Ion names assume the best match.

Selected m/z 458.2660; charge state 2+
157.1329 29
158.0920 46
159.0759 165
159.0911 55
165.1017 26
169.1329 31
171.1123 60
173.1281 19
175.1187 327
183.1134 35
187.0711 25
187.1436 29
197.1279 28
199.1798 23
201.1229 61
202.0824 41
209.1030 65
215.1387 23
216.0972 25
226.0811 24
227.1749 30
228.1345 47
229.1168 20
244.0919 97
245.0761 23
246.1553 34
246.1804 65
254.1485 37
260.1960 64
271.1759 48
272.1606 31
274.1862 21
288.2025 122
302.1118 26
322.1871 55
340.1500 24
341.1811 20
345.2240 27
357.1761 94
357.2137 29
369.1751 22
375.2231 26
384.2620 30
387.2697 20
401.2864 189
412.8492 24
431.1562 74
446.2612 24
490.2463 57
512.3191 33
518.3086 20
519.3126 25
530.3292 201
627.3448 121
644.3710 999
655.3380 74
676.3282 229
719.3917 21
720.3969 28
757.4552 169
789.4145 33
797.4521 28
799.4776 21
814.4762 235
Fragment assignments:
175.12 y1
288.20 y2
401.29 y3
530.33 y4
644.37 y5
757.46 y6
814.48 y7
159.08 b2
272.16 b3
158.09 y1-NH3
271.18 y2-NH3
384.26 y3-NH3
512.32 y4-H2O
627.34 y5-NH3
797.45 y7-NH3
254.15 b3-H2O
369.18 b4-NH3
171.11 int. GI
199.18 int. LL-CO
216.10 int. NE-CO
226.08 int. NE-H2O
227.17 int. LL
228.13 int. IN
244.09 int. NE
357.18 int. INE
Sequence: TGINELLR
P(correct): 0.99
Competing matches: none found
PTMs: none | Molecular formula: C39H70N12O13 | Calculated monoisotopic mass: 914.5185 Da | Matched intensity: 67% | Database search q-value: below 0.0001 | From protein: 2,3,4,5-tetrahydropyridine-2,6-dicarboxylate N-succinyltransferase (dapD, Q5LN75) | Organism: Ruegeria pomeroyi | Precursor neutral mass: 914.517 Da | Stretches of unproven order: none

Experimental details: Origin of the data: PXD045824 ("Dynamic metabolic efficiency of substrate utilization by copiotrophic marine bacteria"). Organisms in this study: Alteromonas macleodii and Ruegeria pomeroyi DSS-3. Experimental condition: strain: DSS-3; material: cells; medium: acetate. Digestion enzyme: trypsin. What were the spectra measured on? Orbitrap Fusion.